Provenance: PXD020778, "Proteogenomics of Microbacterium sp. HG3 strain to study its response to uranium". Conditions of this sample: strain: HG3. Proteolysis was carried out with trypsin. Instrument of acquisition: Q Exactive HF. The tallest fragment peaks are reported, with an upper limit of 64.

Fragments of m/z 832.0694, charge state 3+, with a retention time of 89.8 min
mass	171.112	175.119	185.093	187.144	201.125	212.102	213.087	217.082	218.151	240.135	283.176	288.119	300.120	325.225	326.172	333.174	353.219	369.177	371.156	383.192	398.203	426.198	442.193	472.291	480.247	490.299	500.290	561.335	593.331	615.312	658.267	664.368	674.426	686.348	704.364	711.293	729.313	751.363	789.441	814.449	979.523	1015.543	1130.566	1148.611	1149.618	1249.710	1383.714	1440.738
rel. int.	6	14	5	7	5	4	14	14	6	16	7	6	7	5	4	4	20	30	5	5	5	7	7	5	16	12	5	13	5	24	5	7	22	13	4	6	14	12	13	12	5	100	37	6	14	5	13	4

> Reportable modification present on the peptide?
No.

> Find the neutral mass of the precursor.
2493.186 Da, i.e. (m/z − 1.00728) × 3.

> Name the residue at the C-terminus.
Arginine, R.

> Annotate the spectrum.
mz,ion
171.112,int LG
175.119,y1
185.093,int PS
212.102,int GPG
213.087,int PD
217.082,b2
240.135,int AAP
288.119,b3
300.120,int PSD
326.172,int PDL
369.177,int PGVD
371.156,int DAPS
383.192,int PDLG
442.193,int PSDAA
472.291,y4-H2O
480.247,int PDLGP
490.299,y4
561.335,y5
658.267,b7
674.426,y6
711.293,b8-H2O
729.313,b8
789.441,y7
1015.543,y9
1130.566,y10
1383.714,y13
1440.738,y14

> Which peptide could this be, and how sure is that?
  TDAPSDAAPDLGPGVDPEDLATTLR, firm